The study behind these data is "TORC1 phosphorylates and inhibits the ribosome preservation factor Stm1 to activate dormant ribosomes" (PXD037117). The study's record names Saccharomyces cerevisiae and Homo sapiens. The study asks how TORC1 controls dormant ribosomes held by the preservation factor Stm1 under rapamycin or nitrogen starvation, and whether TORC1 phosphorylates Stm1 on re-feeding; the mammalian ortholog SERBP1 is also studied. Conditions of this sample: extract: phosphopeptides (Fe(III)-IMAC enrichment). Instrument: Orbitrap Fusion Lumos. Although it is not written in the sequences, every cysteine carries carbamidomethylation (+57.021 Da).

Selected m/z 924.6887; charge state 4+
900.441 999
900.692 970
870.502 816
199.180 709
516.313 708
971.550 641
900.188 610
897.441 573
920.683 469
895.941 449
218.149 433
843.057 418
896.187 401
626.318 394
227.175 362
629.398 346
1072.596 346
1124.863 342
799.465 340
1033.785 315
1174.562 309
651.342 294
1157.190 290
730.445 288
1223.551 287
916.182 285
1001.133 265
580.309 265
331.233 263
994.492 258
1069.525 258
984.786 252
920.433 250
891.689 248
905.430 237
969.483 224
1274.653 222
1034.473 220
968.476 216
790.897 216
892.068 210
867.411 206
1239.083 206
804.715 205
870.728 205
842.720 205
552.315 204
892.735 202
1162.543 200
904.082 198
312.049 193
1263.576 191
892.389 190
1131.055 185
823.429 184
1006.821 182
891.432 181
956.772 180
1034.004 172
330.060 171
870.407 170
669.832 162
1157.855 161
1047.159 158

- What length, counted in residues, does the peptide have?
  It contains 34 residues.

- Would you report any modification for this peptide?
  Yes. To be listed: phosphorylation on S27.

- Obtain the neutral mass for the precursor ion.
  3694.726 Da, the result of (m/z minus 1.00728) times 4.

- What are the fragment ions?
  m/z 218.149: y2 +AK
m/z 331.233: y3 +I
m/z 516.313: y5 +GQ
m/z 629.398: y6 +L
m/z 730.445: y7 +T
m/z 897.441: y8 +S[Phospho]
m/z 968.476: y9 +A
m/z 1069.525: y10 +T
m/z 1157.190: y32³⁺
m/z 227.175: b2 +LL
m/z 580.309: b5 +ESH
m/z 651.342: b6 +A
m/z 823.429: b8 +TA
m/z 994.492: b10 +GN
m/z 626.318: b12²⁺ +KE
m/z 669.832: b13²⁺ +S
m/z 790.897: b15²⁺ +LE
m/z 905.430: b17²⁺ +ND
m/z 969.483: b18²⁺ +K
m/z 1034.004: b19²⁺ +E
m/z 1162.543: b21²⁺ +QE
m/z 1263.576: b23²⁺ +SD
m/z 842.720: b23³⁺
m/z 799.465: y8-H3PO4
m/z 870.502: y9-H3PO4
m/z 971.550: y10-H3PO4
m/z 1072.596: y11-H3PO4
m/z 1274.653: y13-H3PO4
m/z 199.180: a2
m/z 552.315: a5
m/z 900.188: p-H3PO4⁴⁺
m/z 920.433: p-NH3⁴⁺
m/z 843.057: b23³⁺ M+1
m/z 900.441: p-H3PO4⁴⁺ M+1
m/z 900.692: p-H3PO4⁴⁺ M+2
m/z 920.683: p-NH3⁴⁺ M+1

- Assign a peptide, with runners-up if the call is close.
  LLESHATAGNKESLENDKEQESDTTAS[Phospho]TLGQIAK, high; LLESHATAGNKESLENDKEQESDTTAST[Phospho]LGQIAK, very low

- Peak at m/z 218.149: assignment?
  The peak at m/z 218.149 comes from y2, that is, the last 2 residues (AK), charge 1+.